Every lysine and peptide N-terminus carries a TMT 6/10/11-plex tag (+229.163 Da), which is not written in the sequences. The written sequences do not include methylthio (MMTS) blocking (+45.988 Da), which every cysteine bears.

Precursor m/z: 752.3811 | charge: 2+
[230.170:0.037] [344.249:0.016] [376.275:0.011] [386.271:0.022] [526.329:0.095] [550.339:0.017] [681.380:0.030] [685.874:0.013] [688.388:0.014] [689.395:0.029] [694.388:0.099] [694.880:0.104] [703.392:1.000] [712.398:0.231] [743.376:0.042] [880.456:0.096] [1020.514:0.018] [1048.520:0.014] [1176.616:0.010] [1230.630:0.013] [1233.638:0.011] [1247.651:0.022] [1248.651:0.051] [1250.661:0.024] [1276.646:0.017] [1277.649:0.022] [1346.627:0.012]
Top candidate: RGT[+79.9663]GGSESSK
Confidence: probable
Modifications: phosphorylation on T3 | Chemical formula: C52[13C]8H105N16[15N]2O24P | Calculated monoisotopic mass: 1502.7496 Da | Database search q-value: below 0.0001 | Observed mass: 1502.748 Da
Fragment annotation: 230.170: tag ion, 376.275: y1, 386.271: b1, 526.329: b3-H3PO4, 550.339: y3, 703.392: precursor-H3PO4++, 743.376: precursor-H2O++, 880.456: y7, 1020.514: y9-H3PO4

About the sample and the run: Sample origin: Mus musculus. Sample details: strain: C57BL/6J; material: quadriceps muscle; extract: TiO2 phosphopeptide enrichment (acetyl-lysine flow-through); sex: female; mixed groups: young, aged, aged + Corylin, pooled reference. Digestion: trypsin. The measurements were made on Orbitrap Fusion Lumos.